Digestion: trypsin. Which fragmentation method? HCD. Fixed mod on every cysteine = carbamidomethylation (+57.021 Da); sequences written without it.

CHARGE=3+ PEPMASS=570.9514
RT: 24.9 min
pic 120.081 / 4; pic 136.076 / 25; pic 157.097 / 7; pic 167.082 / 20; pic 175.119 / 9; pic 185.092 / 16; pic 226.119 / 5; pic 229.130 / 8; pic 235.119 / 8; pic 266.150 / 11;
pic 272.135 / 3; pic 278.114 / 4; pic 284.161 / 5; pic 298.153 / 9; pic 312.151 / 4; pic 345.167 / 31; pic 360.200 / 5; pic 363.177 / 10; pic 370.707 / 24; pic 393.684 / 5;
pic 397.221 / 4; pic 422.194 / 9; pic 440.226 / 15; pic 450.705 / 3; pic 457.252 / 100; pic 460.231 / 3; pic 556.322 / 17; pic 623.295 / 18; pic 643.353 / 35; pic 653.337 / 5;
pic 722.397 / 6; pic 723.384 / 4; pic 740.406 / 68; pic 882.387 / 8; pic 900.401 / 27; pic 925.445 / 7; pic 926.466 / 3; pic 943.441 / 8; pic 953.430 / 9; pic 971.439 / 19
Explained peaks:
175.119	y1
360.200	y3
457.252	y4
229.130	y4 2+
556.322	y5
643.353	y6
740.406	y7
370.707	y7 2+
235.119	b2
363.177	b3
460.231	b4
623.295	b5
312.151	b5 2+
393.684	b6 2+
422.194	b7 2+
900.401	b8
450.705	b8 2+
971.439	b9
272.135	y2-NH3
440.226	y4-NH3
722.397	y7-H2O
723.384	y7-NH3
397.221	y8-H2O 2+
345.167	b3-H2O
882.387	b8-H2O
953.430	b9-H2O
943.441	a9
157.097	PS-CO internal
167.082	PS-H2O internal
185.092	PS internal
226.119	PQ internal
266.150	PSV-H2O internal
278.114	YGG internal
284.161	PSV internal
136.076	immonium Y
Leading candidate: HPQPYYGGAPSVPANR (99%)
PTMs: none
Molecular formula: C77H111N23O22
Theoretical neutral mass: 1709.8274 Da
Explained intensity: 95%
Bonds covered: 13 of 15
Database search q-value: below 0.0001
Residues whose order the peaks leave open: H1-P2, A14-N15